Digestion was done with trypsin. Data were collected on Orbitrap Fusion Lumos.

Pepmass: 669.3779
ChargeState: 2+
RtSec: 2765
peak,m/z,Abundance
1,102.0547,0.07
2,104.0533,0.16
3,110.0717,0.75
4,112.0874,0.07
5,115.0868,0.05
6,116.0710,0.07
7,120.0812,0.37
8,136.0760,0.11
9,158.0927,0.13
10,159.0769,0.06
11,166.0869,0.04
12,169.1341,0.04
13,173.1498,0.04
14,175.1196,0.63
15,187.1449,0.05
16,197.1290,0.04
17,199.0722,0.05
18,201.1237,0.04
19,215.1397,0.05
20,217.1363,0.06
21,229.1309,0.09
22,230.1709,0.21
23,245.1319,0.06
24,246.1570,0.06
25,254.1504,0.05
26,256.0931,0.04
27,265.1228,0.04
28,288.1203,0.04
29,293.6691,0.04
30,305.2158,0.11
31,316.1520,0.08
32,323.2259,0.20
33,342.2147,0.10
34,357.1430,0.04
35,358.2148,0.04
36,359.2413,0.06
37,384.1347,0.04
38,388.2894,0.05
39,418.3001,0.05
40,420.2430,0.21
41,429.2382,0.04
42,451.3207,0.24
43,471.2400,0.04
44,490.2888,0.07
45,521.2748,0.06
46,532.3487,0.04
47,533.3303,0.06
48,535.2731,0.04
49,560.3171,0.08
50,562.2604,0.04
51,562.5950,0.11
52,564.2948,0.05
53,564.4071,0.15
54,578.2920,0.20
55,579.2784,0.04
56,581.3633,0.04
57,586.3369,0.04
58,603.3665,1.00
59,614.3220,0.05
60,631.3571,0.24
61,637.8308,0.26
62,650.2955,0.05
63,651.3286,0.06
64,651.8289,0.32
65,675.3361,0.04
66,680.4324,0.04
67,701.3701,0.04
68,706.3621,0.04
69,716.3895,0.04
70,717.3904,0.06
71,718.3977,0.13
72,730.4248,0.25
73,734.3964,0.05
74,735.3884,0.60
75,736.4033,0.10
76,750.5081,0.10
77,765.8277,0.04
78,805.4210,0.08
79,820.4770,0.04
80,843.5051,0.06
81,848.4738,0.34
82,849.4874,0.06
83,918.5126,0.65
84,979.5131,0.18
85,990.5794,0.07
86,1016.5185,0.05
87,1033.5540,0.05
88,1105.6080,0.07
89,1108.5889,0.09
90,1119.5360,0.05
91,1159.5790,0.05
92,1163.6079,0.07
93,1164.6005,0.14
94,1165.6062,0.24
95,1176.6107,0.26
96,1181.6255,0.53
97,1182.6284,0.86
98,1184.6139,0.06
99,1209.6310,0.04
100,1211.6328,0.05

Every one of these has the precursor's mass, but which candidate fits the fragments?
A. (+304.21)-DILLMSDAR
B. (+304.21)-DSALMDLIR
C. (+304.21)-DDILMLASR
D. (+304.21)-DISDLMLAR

Answer: D
Matched b and y ions stand at 7 for A, 4 for B, 5 for C and 12 for D.

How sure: almost certain
Peak labels:
m/z 104.05: M immonium
m/z 112.09: R-NH3 immonium
m/z 158.09: y1-NH3
m/z 175.12: y1
m/z 229.13: y2-NH3
m/z 246.16: y2
m/z 305.22: cleaved tag
m/z 316.15: internal ISD
m/z 342.21: y3-NH3
m/z 358.21: internal LML
m/z 359.24: y3
m/z 420.24: b1
m/z 429.24: internal ISDL
m/z 533.33: b2
m/z 586.34: y5-NH3
m/z 603.37: y5
m/z 701.37: y6-NH3
m/z 718.40: y6
m/z 735.39: b4
m/z 805.42: y7
m/z 820.48: a5
m/z 848.47: b5
m/z 918.51: y8
m/z 979.51: b6